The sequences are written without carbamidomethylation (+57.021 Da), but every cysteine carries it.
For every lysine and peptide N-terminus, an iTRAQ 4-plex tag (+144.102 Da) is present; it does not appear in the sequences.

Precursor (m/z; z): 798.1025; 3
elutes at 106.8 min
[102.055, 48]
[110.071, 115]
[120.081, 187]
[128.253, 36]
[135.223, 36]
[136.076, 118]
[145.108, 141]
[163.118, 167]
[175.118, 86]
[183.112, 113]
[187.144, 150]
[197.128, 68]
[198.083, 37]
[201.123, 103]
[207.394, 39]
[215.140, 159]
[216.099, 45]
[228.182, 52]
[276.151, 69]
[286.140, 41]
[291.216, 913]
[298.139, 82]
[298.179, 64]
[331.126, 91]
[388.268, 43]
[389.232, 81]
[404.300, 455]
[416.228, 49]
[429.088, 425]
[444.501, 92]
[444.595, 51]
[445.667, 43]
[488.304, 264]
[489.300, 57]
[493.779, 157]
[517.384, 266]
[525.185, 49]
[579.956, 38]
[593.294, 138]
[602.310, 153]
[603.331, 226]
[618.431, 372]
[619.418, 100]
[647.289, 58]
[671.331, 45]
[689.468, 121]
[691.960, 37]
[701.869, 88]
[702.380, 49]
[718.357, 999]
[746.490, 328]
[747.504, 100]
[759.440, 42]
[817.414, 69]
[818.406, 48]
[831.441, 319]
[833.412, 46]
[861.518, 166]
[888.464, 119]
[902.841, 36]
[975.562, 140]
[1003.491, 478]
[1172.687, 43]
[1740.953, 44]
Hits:
- MLVDDIGDVTITNDGATILK	high
Modified residues: only the fixed ones
Molecular formula: C98[13C]6H178N24[15N]2O35S
Calculated mass: 2391.2811 Da
Intensity explained: 65%
Bonds covered: 16 of 19
Protein: T-complex protein 1 subunit alpha (TCP1, P17987)
Residues: 44-63
Precursor neutral mass: 2391.286 Da
Residues whose order the peaks leave open: V9-T12
Fragment assignments: b5 718.357, y1 291.216, b8 1003.491, y2 404.300, y4 618.431, y6 746.490, b6 831.441, y3 517.384, b3 488.304, b4 603.331, y7 861.518, int TI 215.140, int TI-CO 187.144, y8 975.562, y5 689.468, b7 888.464, int VT-H2O 183.112, int VT 201.123, int TND 331.126, b2 389.232, b1 276.151, int TI-H2O 197.128, int TN 216.099, int DIG 286.140

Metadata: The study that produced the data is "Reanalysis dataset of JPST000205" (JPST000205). Species sampled: Homo sapiens. Proteins were digested with trypsin. Instrument: LTQ Orbitrap Velos.